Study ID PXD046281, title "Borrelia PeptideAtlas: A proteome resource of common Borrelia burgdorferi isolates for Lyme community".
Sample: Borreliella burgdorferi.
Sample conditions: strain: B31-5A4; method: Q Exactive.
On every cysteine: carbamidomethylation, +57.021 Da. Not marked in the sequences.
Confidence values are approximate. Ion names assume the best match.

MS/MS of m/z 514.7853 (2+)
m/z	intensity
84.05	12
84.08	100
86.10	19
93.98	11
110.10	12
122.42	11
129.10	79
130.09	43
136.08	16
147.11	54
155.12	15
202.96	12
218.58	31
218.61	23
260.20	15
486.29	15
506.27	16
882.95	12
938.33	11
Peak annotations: none made
Best hit: not identified